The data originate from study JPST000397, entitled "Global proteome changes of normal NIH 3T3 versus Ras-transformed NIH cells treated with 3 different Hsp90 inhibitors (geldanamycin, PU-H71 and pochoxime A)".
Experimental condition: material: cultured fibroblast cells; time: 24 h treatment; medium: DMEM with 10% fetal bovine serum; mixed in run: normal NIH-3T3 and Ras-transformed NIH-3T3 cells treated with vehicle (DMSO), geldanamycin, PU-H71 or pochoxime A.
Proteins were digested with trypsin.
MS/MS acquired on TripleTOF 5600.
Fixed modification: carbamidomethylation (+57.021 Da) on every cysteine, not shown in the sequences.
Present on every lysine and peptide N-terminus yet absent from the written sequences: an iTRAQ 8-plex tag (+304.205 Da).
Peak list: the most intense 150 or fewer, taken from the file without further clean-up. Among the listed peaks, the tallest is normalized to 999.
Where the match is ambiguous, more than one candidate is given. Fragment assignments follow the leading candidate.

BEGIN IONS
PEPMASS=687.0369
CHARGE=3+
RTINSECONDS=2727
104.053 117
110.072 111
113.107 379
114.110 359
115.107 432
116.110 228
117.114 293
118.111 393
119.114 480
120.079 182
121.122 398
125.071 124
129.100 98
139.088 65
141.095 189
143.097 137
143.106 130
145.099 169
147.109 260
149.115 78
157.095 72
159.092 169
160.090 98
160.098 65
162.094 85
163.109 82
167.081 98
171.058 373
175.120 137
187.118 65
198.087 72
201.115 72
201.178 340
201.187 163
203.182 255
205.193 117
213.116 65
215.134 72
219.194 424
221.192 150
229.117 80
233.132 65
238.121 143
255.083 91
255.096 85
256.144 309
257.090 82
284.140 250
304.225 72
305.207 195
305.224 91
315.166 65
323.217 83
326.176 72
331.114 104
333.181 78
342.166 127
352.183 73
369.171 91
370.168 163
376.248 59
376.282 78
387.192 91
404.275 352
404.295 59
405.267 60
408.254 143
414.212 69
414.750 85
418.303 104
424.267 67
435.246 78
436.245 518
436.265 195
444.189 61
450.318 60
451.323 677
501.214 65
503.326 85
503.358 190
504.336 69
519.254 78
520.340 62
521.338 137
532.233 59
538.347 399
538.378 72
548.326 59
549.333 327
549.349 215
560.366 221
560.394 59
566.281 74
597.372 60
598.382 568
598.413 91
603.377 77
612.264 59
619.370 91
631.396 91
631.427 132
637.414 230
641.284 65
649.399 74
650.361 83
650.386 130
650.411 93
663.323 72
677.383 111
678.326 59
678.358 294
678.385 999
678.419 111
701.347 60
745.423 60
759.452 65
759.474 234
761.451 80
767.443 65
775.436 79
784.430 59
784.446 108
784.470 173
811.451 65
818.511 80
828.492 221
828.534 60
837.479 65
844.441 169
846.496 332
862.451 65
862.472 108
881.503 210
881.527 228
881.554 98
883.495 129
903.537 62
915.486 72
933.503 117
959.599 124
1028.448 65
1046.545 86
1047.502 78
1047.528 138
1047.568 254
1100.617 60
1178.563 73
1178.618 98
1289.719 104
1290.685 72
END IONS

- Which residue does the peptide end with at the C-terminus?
  Residue: lysine (K).

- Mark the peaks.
  - 451.323: y1
- 598.382: y2
- 784.470: y3
- 881.527: y4
- 436.245: b1
- 549.333: b2
- 678.385: b3
- 775.436: b4
- 862.472: b5
- 933.503: b6
- 1047.528: b7
- 1178.563: b8
- 767.443: y3-NH3
- 844.441: b5-H2O
- 915.486: b6-H2O
- 408.254: a1
- 521.338: a2
- 650.386: a3
- 501.214: internal PSANM
- 104.053: imm(M)
- 159.092: imm(W)
- 113.107: reporter
- 114.110: reporter
- 115.107: reporter
- 116.110: reporter
- 117.114: reporter
- 118.111: reporter
- 119.114: reporter
- 121.122: reporter

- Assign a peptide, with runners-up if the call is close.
  MLEPSANMPWFK (99%)